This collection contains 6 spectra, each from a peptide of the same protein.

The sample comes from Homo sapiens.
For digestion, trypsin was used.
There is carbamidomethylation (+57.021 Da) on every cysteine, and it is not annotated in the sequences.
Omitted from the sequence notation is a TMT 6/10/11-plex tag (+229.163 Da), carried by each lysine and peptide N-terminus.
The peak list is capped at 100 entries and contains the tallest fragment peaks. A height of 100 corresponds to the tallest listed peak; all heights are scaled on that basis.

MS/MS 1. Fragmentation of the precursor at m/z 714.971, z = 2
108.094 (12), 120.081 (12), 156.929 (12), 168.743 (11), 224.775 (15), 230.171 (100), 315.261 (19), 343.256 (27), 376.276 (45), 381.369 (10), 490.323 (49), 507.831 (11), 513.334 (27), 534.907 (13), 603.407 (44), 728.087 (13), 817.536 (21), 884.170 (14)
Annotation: 376.276 is y1+ | 513.334 is y2+ | 343.256 is b1+ | 490.323 is b2+ | 603.407 is b3+ | 817.536 is b5+ | 315.261 is a1+ | 120.081 is imm(F) | 230.171 is cleaved tag
Proposed peptide: LFLLTVHK
Posterior probability: 0.99

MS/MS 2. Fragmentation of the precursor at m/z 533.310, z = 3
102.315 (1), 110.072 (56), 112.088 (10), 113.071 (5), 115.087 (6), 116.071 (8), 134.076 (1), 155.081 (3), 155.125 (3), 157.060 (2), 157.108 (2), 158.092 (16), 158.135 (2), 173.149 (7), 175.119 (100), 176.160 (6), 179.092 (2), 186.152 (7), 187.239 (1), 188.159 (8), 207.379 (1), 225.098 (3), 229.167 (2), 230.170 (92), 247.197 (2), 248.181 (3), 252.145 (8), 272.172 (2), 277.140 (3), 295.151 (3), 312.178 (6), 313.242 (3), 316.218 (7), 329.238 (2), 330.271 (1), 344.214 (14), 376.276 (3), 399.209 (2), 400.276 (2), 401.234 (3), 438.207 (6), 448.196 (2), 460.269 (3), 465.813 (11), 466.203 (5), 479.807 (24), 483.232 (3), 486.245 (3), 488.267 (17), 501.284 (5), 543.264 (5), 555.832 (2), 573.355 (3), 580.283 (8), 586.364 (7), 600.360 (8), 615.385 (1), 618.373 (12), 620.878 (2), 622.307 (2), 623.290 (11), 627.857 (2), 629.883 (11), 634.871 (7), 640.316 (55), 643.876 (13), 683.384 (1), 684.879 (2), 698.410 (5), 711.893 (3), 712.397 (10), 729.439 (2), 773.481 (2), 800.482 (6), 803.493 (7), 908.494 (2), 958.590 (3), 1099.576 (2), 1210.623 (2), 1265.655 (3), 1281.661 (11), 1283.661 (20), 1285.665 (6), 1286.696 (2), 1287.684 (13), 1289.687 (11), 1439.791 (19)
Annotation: 175.119 is y1+ | 312.178 is y2+ | 399.209 is y3+ | 486.245 is y4+ | 543.264 is y5+ | 640.316 is y6+ | 555.832 is y8++ | 627.857 is y10++ | 344.214 is b1+ | 401.234 is b2+ | 488.267 is b3+ | 479.807 is b5++ | 600.360 is b8++ | 643.876 is b9++ | 157.108 is y1-H2O+ | 158.092 is y1-NH3+ | 295.151 is y2-NH3+ | 622.307 is y6-H2O+ | 623.290 is y6-NH3+ | 634.871 is b9-H2O++ | 316.218 is a1+ | 460.269 is a3+ | 155.081 is internal-PG | 225.098 is internal-SH | 466.203 is internal-PGSSH | 110.072 is imm(H) | 112.088 is imm(R-NH3) | 230.170 is cleaved tag
Proposed peptide: NGSLKPGSSHR
Posterior probability: 0.99

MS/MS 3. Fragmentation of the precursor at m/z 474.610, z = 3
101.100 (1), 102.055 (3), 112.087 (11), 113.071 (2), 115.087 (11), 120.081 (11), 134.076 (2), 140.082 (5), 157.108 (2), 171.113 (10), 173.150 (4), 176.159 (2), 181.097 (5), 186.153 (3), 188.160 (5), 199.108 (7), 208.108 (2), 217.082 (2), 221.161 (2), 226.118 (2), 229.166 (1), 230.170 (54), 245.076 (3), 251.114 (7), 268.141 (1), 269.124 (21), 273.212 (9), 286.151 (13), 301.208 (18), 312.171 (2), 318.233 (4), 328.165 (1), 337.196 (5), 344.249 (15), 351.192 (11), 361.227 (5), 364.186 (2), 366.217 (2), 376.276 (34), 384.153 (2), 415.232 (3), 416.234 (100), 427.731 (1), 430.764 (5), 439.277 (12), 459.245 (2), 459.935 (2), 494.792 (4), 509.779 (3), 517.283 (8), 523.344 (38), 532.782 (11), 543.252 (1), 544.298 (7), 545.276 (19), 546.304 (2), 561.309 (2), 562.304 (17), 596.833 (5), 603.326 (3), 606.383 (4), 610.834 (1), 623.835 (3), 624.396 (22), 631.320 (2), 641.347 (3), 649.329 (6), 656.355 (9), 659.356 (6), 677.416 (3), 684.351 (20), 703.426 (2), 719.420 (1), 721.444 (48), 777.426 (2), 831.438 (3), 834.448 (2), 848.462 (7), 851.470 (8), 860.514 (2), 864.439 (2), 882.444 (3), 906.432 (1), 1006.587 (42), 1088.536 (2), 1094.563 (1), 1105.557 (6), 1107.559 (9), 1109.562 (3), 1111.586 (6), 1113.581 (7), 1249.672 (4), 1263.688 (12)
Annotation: 376.276 is y1+ | 523.344 is y2+ | 624.396 is y3+ | 721.444 is y4+ | 361.227 is y4++ | 439.277 is y5++ | 1006.587 is y6+ | 561.309 is y7++ | 301.208 is b1+ | 416.234 is b2+ | 545.276 is b3+ | 351.192 is b4++ | 606.383 is y3-H2O+ | 860.514 is y5-NH3+ | 430.764 is y5-NH3++ | 494.792 is y6-H2O++ | 684.351 is b4-NH3+ | 882.444 is b6-NH3+ | 273.212 is a1+ | 517.283 is a3+ | 171.113 is internal-PT-CO | 181.097 is internal-PT-H2O | 199.108 is internal-PT | 217.082 is internal-DE-CO | 245.076 is internal-DE | 268.141 is internal-ER-H2O | 286.151 is internal-ER | 102.055 is imm(E) | 112.087 is imm(R-NH3) | 120.081 is imm(F) | 230.170 is cleaved tag
Proposed peptide: ADERPTFK
Posterior probability: 0.99

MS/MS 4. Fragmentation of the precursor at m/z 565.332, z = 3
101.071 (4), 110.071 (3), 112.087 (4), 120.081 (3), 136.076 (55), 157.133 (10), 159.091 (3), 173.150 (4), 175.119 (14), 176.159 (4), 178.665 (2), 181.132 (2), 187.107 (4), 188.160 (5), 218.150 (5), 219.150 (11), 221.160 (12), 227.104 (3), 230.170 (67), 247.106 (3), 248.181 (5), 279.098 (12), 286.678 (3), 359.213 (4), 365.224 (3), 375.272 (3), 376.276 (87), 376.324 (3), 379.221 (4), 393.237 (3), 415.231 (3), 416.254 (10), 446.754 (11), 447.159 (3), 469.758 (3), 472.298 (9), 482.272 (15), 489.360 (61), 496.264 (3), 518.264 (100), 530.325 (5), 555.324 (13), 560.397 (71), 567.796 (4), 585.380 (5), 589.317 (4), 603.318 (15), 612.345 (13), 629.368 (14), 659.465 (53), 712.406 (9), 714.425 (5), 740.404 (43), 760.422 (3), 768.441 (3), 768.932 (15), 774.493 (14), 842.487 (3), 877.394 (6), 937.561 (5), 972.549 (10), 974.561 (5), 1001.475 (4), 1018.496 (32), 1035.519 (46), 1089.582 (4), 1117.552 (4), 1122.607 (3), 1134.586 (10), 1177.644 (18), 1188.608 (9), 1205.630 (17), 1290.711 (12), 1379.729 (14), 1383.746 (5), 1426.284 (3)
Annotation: 376.276 is y1+ | 489.360 is y2+ | 560.397 is y3+ | 659.465 is y4+ | 774.493 is y5+ | 937.561 is y6+ | 416.254 is b1+ | 286.678 is b2++ | 629.368 is b3+ | 379.221 is b4++ | 1035.519 is b6+ | 518.264 is b6++ | 1134.586 is b7+ | 567.796 is b7++ | 1205.630 is b8+ | 603.318 is b8++ | 555.324 is b2-NH3+ | 612.345 is b3-NH3+ | 740.404 is b4-NH3+ | 1018.496 is b6-NH3+ | 1117.552 is b7-NH3+ | 1188.608 is b8-NH3+ | 279.098 is internal-YD | 101.071 is imm(Q) | 112.087 is imm(R-NH3) | 136.076 is imm(Y) | 159.091 is imm(W) | 230.170 is cleaved tag
Proposed peptide: WRGQYDVAIK
Posterior probability: 0.99

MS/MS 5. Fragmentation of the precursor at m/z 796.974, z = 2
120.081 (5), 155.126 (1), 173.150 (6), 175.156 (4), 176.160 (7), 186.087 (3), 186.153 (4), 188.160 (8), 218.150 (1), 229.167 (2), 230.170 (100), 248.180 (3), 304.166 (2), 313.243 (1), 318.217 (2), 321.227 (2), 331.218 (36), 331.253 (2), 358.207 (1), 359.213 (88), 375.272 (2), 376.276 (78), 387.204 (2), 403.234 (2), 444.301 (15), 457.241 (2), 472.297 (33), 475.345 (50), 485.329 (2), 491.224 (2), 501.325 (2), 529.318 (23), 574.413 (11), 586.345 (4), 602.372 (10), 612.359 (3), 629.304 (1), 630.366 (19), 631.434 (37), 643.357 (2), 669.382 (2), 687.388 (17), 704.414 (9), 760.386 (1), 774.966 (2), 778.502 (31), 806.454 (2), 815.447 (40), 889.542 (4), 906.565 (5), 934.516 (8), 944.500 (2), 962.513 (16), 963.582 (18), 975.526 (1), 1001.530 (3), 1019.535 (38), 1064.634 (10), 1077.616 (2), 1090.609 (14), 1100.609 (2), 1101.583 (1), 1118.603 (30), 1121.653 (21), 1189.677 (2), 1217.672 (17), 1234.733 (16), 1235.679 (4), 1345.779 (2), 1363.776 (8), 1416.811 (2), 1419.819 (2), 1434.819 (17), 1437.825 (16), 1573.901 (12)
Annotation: 376.276 is y1+ | 475.345 is y2+ | 574.413 is y3+ | 631.434 is y4+ | 778.502 is y5+ | 906.565 is y6+ | 963.582 is y7+ | 1064.634 is y8+ | 1121.653 is y9+ | 1234.733 is y10+ | 359.213 is b1+ | 472.297 is b2+ | 529.318 is b3+ | 630.366 is b4+ | 687.388 is b5+ | 815.447 is b6+ | 962.513 is b7+ | 1019.535 is b8+ | 1118.603 is b9+ | 1217.672 is b10+ | 889.542 is y6-NH3+ | 612.359 is b4-H2O+ | 669.382 is b5-H2O+ | 944.500 is b7-H2O+ | 1001.530 is b8-H2O+ | 1101.583 is b9-NH3+ | 331.218 is a1+ | 444.301 is a2+ | 501.325 is a3+ | 602.372 is a4+ | 934.516 is a7+ | 1090.609 is a9+ | 1189.677 is a10+ | 186.087 is internal-GQ | 304.166 is internal-FGV | 403.234 is internal-FGVV | 120.081 is imm(F) | 230.170 is cleaved tag
Proposed peptide: ELGTGQFGVVK
Posterior probability: 0.99

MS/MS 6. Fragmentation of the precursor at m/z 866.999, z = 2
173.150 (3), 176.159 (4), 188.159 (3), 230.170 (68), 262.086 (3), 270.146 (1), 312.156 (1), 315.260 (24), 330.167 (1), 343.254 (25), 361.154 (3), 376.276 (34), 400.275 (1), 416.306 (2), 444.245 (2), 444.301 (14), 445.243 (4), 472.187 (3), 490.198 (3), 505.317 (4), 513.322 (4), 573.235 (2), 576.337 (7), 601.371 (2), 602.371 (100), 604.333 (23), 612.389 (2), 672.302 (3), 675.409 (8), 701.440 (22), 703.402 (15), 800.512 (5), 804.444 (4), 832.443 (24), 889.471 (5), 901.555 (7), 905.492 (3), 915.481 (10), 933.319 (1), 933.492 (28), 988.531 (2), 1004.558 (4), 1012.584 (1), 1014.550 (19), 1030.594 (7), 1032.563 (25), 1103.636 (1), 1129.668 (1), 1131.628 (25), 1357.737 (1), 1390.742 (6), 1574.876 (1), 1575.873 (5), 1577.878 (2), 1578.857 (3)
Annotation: 376.276 is y1+ | 505.317 is y2+ | 602.371 is y3+ | 701.440 is y4+ | 800.512 is y5+ | 901.555 is y6+ | 1030.594 is y7+ | 1129.668 is y8+ | 1390.742 is y10+ | 343.254 is b1+ | 444.301 is b2+ | 604.333 is b3+ | 703.402 is b4+ | 832.443 is b5+ | 933.492 is b6+ | 1032.563 is b7+ | 1131.628 is b8+ | 1012.584 is y7-H2O+ | 915.481 is b6-H2O+ | 1014.550 is b7-H2O+ | 315.260 is a1+ | 416.306 is a2+ | 576.337 is a3+ | 675.409 is a4+ | 804.444 is a5+ | 905.492 is a6+ | 1004.558 is a7+ | 1103.636 is a8+ | 262.086 is internal-TC | 312.156 is internal-VET-H2O | 330.167 is internal-VET | 361.154 is internal-TCV | 490.198 is internal-TCVE | 230.170 is cleaved tag
Proposed peptide: ITCVETVVPEK
Posterior probability: 0.99

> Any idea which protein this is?
Tyrosine-protein kinase BTK (BTK, Q06187).

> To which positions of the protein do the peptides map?
LFLLTVHK (29-36), ITCVETVVPEK (61-71), NGSLKPGSSHR (172-182), ELGTGQFGVVK (407-417), WRGQYDVAIK (421-430), ADERPTFK (638-645).

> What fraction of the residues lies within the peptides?
9% coverage, from 59 of 659 residues.